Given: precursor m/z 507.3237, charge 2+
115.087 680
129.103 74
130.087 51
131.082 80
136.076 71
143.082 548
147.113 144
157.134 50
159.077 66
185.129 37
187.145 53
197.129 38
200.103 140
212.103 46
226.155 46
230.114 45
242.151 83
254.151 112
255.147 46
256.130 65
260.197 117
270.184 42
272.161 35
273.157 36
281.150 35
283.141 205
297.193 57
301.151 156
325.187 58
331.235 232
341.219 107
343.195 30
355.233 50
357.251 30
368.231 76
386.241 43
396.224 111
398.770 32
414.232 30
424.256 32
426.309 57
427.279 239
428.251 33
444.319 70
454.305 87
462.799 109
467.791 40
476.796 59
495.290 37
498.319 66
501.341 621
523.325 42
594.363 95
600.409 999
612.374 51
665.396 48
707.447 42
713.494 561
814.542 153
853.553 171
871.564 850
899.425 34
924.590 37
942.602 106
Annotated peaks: y1 +K (147.113); y2 +L (260.197); y3 +A (331.235); y4 +I (444.319); y5 +G (501.341); y6 +V (600.409); y7 +I (713.494); y7 2+ (357.251); y8 +T (814.542); y9 +G (871.564); y10 +A (942.602); b2 +AA (143.082); b3 +G (200.103); b4 +T (301.151); b5 +I (414.232); y1-H2O (129.103); y1-NH3 (130.087); y4-H2O (426.309); y8-H2O 2+ (398.770); y9-H2O (853.553); y9-H2O 2+ (427.279); y10-H2O (924.590); y10-H2O 2+ (462.799); b4-H2O (283.141); b5-H2O (396.224); b6-H2O (495.290); b8-H2O (665.396); a2 (115.087); a4 (273.157); a5 (386.241); prec-H2O 2+ (498.319); int GT-CO (131.082); int IA-CO (157.134); int GT (159.077); int IA (185.129); int AGT-H2O (212.103); int AGT (230.114); int GIA (242.151); int GTI-H2O (254.151); int IVG (270.184); int GTI (272.161); int VGIA (341.219); int GIAL (355.233)
First choice: AAGTIVGIALK
Confidence: high
Modifications: none
Calculated mass: 1012.6281 Da
Explained intensity: 87%
Bond coverage: 10 of 10
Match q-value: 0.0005
Protein's organism: Methanococcus maripaludis
Peptide ends: one end was not made by the enzyme
Order taken from the database: none

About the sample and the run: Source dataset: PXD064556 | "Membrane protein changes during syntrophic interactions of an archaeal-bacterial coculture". The study covers Nitratidesulfovibrio vulgaris str. Hildenborough and Methanococcus maripaludis S2. Proteins were subjected to digestion with trypsin. Fragmentation: HCD; instrument: Orbitrap Exploris 480.